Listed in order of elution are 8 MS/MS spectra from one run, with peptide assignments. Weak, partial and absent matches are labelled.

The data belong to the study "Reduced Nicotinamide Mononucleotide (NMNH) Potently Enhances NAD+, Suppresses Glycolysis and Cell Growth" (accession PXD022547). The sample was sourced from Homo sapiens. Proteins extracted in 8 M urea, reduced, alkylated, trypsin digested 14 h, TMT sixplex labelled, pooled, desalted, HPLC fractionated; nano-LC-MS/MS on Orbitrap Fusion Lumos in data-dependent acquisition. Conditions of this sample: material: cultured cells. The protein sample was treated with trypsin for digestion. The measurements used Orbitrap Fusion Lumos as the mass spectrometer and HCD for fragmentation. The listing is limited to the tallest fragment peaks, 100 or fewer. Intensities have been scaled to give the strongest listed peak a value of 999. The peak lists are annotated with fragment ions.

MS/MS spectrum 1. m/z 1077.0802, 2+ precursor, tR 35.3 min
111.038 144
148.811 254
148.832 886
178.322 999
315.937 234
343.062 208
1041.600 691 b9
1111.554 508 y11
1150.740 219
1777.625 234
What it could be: {"(+229.16)-VNINGGAVSLGHPIGM(+15.99)SGAR selected as M+1": 0.35}
Observed mass: 2152.146 Da (M+1 peak)

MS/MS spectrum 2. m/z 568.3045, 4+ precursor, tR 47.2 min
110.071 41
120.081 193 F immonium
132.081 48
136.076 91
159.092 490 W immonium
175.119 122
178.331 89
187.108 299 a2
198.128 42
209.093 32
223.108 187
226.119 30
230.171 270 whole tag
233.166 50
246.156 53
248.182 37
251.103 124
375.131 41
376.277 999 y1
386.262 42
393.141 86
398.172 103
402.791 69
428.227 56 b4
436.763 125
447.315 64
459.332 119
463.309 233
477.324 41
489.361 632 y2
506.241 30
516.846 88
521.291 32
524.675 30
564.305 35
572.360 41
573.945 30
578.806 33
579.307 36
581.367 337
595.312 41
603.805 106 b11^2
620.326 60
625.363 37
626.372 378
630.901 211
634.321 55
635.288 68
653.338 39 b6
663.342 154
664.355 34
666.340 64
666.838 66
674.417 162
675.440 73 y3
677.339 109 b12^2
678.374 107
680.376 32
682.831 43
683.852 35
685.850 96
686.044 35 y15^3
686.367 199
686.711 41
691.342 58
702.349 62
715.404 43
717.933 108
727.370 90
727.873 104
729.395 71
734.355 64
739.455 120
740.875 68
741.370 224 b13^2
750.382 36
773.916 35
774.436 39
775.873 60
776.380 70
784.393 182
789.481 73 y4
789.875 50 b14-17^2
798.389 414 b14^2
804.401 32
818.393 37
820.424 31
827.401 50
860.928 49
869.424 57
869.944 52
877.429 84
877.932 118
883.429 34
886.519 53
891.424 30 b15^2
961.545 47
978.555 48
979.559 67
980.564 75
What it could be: {"DVGRPQPGRENFQNWLK(+229.16)": 0.99}
Molecular formula: C98[13C]4H157N30[15N]O28 | Observed mass: 2269.189 Da | Order taken from the database: D1-V2, G3-R4, P5-Q6, P7-N11

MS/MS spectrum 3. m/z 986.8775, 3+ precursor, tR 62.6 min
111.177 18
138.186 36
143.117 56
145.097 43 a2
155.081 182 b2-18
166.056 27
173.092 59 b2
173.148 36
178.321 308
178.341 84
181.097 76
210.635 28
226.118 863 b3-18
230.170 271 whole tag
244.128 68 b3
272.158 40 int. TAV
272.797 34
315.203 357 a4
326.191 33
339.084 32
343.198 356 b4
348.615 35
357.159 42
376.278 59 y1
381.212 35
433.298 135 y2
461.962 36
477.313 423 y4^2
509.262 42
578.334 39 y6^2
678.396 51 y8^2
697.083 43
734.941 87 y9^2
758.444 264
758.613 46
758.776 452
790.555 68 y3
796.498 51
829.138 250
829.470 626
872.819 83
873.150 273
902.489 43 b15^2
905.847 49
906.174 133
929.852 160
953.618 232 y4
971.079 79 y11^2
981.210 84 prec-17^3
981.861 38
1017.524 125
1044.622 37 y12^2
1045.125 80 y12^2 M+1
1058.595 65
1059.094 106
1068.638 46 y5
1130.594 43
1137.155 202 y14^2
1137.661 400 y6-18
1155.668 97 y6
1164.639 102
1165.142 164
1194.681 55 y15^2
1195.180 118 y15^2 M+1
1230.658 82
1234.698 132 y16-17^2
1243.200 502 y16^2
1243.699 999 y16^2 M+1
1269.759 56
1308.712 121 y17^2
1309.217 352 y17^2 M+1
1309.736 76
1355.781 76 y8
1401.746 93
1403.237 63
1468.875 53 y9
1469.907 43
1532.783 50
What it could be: {"ATAVMPDGQFK(+229.16)DISLSDYK(+229.16)GK(+229.16)": 0.99}
Molecular formula: C124[13C]12H219N28[15N]3O39S | Observed mass: 2957.611 Da | Order taken from the database: A1-T2, G8-Q9, K11-D12, S14-L15

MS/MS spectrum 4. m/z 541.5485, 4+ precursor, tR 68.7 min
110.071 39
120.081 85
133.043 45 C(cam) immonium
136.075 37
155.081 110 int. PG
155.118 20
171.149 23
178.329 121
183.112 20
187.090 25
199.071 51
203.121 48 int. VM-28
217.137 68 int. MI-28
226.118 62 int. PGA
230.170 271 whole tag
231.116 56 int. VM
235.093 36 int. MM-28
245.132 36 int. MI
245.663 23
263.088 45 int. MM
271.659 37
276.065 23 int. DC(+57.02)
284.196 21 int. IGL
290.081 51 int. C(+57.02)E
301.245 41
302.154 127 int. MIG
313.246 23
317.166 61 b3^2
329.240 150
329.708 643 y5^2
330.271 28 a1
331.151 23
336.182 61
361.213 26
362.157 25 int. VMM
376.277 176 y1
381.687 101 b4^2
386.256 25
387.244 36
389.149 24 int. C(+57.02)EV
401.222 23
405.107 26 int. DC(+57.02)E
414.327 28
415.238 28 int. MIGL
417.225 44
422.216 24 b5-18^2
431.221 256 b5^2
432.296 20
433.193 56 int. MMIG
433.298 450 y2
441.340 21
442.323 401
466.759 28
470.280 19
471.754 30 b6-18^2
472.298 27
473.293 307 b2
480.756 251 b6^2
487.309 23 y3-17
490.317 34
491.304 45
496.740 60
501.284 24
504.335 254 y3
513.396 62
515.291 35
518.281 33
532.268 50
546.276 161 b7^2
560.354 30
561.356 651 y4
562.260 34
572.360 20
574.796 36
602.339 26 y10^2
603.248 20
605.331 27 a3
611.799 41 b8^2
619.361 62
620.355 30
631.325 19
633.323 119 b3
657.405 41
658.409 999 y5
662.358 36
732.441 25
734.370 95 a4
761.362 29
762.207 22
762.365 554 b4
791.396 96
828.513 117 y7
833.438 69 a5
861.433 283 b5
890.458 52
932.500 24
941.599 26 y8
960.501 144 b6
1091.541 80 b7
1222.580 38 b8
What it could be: {"K(+229.16)DC(+57.02)EVVMMIGLPGAGK(+229.16)": 0.98}
Molecular formula: C88[13C]8H165N21[15N]2O26S3 | Observed mass: 2162.165 Da | Order taken from the database: K1-D2, G10-L11

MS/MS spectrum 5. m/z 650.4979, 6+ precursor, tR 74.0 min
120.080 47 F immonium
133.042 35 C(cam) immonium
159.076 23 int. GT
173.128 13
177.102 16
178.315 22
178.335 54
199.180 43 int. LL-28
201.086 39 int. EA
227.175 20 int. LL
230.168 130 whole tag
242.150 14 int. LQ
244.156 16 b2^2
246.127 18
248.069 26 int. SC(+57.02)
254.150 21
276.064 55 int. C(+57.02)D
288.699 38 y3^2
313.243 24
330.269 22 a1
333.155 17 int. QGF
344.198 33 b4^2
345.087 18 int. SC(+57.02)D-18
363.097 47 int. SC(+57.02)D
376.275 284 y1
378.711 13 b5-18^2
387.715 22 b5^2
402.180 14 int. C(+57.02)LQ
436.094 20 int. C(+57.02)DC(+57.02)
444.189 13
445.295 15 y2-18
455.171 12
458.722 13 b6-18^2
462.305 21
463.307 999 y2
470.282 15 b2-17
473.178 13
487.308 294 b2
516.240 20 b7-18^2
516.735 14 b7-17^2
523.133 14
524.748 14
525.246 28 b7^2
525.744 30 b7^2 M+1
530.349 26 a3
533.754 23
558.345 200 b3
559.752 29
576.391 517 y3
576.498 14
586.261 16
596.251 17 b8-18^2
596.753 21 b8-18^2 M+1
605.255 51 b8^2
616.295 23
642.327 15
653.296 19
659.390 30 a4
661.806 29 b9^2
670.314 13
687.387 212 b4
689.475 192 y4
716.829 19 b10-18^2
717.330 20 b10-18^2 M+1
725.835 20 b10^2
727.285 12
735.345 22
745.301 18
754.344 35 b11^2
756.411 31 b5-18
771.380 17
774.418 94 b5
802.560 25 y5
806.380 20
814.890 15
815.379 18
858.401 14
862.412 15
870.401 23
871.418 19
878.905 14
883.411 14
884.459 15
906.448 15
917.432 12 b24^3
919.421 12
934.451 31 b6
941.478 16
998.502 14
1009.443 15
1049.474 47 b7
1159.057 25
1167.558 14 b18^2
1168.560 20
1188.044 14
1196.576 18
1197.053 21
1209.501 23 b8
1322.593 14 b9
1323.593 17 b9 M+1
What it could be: {"K(+229.16)EAESC(+57.02)DC(+57.02)LQGFQLTHSLGGGTGSGMGTLLISK(+229.16)": 0.55, "K(+229.16)EAESC(+57.02)DC(+57.02)LQGFQLTHSLGGGTGSGMGTLLLSK(+229.16)": 0.30, "(+229.16)-KEAESC(+57.02)DC(+57.02)LQGFQLTHSLGGGTGSGMGTLLISK(+229.16)": 0.15}
Observed mass: 3896.944 Da

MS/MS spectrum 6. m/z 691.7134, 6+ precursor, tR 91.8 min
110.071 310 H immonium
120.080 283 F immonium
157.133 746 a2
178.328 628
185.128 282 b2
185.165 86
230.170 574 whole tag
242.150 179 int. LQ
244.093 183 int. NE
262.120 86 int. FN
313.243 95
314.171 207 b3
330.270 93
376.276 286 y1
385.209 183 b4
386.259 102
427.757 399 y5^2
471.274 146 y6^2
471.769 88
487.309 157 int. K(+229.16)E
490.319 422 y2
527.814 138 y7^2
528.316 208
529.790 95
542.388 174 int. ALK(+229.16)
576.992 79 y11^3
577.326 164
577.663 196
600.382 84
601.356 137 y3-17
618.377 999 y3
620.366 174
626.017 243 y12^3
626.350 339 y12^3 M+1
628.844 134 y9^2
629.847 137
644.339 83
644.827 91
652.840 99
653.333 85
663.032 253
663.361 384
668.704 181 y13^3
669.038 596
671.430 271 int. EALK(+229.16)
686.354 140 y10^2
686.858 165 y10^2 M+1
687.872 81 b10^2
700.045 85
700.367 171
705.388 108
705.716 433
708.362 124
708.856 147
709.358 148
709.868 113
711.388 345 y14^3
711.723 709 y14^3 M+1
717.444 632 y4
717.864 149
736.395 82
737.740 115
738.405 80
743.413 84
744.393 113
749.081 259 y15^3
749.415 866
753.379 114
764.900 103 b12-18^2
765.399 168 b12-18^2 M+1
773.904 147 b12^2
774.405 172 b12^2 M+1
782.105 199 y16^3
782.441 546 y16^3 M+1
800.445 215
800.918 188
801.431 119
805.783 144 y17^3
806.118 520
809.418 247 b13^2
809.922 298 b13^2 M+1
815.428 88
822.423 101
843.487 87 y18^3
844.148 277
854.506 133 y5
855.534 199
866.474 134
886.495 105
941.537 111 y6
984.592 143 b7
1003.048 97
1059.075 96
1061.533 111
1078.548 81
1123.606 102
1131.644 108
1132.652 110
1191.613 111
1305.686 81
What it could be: {"AIEALK(+229.16)EFNEDGALAVLQQFK(+229.16)DSDLSHVQNK(+229.16)": 0.99}
Molecular formula: C176[13C]12H301N44[15N]3O57 | Observed mass: 4144.237 Da | Order taken from the database: A1-I2, L5-E7, F8-E10, D11-G12, S23-D24

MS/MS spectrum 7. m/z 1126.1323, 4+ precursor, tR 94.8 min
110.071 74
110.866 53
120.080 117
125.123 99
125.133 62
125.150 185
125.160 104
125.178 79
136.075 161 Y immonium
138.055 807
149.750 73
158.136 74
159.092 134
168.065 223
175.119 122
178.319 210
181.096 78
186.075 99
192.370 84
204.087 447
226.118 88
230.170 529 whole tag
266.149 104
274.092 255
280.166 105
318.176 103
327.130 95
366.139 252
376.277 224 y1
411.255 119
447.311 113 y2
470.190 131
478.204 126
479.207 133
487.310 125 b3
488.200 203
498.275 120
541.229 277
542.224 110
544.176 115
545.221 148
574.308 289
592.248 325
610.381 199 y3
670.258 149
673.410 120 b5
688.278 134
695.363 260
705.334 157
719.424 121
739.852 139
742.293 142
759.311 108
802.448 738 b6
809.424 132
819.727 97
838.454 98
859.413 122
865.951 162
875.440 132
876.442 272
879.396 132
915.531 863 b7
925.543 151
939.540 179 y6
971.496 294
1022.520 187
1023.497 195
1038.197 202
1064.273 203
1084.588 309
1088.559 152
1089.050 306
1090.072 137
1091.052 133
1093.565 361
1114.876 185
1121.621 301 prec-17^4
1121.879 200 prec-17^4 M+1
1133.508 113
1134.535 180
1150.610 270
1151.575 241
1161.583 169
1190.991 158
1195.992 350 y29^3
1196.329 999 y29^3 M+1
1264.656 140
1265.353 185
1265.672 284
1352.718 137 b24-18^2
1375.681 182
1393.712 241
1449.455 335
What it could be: {"(+229.16)-TGVSVEIPPSDSISETVILRGEPEK(+229.16)LGQALTEVYAK(+229.16) selected as M+1": 0.60}
Observed mass: 4500.500 Da (M+1 peak)

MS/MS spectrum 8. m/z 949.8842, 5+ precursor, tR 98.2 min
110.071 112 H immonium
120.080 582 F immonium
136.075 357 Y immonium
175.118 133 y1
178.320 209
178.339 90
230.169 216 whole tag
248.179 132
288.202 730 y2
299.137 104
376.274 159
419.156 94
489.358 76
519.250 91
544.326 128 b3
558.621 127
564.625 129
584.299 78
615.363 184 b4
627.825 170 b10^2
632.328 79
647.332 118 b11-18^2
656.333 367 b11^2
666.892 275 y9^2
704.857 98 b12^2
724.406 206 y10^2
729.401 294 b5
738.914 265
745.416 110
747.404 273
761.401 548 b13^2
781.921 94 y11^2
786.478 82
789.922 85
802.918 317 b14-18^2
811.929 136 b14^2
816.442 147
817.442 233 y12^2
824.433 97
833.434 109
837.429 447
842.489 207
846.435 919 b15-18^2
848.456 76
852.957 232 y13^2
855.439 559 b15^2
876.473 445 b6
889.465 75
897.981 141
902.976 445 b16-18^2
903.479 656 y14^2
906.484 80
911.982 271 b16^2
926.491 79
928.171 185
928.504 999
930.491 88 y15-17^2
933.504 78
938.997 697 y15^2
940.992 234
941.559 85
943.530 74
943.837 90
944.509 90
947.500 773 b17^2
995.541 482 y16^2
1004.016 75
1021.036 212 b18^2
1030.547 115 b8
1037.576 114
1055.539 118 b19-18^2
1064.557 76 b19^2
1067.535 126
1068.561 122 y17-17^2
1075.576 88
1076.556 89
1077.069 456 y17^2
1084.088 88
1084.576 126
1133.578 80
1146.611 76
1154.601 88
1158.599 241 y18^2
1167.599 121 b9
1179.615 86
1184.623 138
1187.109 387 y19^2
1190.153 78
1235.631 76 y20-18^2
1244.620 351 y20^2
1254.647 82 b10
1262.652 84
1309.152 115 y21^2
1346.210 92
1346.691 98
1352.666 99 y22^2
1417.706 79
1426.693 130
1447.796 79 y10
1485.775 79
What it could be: {"(+229.16)-TNVANFPGHSGPITSIAFSEN(+0.98)GYYLATAADDSSVK(+229.16)LWDLR selected as M+1": 0.90}
Molecular formula: C208[13C]8H325N51[15N]2O67 | Observed mass: 4744.385 Da (M+1 peak) | Order taken from the database: T1-V3, P7-G8, S32-D38